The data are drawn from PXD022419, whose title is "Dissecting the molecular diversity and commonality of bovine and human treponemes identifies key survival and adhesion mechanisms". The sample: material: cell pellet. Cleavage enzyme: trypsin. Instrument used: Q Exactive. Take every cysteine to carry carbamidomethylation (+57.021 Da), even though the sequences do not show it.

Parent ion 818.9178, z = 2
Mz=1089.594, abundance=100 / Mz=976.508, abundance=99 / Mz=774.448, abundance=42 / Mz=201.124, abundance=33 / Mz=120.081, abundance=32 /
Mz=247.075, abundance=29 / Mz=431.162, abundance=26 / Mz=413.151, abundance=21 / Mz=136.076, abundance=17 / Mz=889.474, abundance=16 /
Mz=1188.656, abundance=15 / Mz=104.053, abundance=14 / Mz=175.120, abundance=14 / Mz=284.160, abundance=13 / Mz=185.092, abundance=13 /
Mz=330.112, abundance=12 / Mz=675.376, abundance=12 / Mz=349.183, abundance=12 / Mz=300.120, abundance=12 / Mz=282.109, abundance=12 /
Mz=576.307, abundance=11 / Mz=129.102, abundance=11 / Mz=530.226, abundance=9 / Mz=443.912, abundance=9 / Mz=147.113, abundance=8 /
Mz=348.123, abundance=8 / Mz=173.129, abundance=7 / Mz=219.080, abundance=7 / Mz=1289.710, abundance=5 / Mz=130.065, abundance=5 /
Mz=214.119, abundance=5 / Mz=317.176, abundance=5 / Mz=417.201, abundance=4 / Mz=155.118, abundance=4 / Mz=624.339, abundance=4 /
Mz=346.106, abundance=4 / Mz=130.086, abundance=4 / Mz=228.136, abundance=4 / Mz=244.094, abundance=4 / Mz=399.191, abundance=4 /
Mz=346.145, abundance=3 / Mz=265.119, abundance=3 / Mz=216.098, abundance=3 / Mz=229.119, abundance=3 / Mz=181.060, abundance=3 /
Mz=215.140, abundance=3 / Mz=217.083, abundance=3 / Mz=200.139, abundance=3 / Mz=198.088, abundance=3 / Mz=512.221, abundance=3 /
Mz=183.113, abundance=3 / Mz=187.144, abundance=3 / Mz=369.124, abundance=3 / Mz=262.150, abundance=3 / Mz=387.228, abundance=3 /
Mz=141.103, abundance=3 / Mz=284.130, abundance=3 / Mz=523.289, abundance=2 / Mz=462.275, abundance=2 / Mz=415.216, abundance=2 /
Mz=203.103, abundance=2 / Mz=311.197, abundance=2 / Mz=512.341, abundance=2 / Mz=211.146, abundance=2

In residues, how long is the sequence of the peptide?
Length: 15 residues.

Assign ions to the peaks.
{"y1": 175.120, "y2": 262.150, "y3": 349.183, "y4": 462.275, "y5": 576.307, "y6": 675.376, "y7": 774.448, "y8": 889.474, "y9": 976.508, "y10": 1089.594, "y11": 1188.656, "y12": 1289.710, "b2": 247.075, "b3": 348.123, "b3-H2O": 330.112, "b4-H2O": 431.162, "b5-H2O": 530.226, "a2": 219.080, "TV-CO internal": 173.129, "TV-H2O internal": 183.113, "TT-H2O internal": 185.092, "NI-CO internal": 200.139, "TV internal": 201.124, "TT internal": 203.103, "VN internal": 214.119, "DT internal": 217.083, "NI internal": 228.136, "VISD internal": 415.216, "DTTV internal": 417.201, "Imm-M": 104.053}

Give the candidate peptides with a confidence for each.
1. MDTTVISDVVNISSR [99%]

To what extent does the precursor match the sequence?
A theoretical m/z of 818.9142 puts the error at +4.4 ppm.

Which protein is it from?
Guanylate cyclase domain-containing protein (HMPREF9195_01929, A0AA87NQN1, Treponema medium), residues 557 to 571.